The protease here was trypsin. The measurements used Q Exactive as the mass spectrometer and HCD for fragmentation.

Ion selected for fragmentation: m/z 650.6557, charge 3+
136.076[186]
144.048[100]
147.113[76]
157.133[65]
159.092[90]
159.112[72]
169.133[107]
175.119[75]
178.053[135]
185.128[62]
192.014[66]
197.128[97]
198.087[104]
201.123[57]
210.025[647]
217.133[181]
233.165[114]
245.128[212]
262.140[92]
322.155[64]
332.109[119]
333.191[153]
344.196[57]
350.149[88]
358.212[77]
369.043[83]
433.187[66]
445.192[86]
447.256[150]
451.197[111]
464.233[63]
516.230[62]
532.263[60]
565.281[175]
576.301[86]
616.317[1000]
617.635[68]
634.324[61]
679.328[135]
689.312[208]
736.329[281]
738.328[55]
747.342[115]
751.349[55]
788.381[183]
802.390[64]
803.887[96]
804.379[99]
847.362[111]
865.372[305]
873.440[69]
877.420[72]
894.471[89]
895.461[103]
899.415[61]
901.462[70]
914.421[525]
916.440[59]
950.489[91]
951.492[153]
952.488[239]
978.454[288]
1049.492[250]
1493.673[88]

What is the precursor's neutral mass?
It is 1948.945 Da, since (m/z − 1.00728) × 3 gives that value.

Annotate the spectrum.
y1 at 147.113; y2 at 262.140; y4 at 447.256; y5 at 576.301; y6 at 736.329; y7 at 865.372; y7^2 at 433.187; y8 at 978.454; y9 at 1049.492; y13 at 1493.673; y13^2 at 747.342; y14^2 at 803.887; y15^2 at 877.420; y16^3 at 617.635; b2 at 197.128; b3 at 344.196; b7 at 788.381; b8 at 901.462; y7-H2O at 847.362; a2 at 169.133; int SED at 332.109; int PFI at 358.212; int ISED at 445.192; int PFISED at 689.312

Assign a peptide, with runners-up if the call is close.
VPFISEDIALEC[+57.0215]EGKDK
Confidence: firm, 99%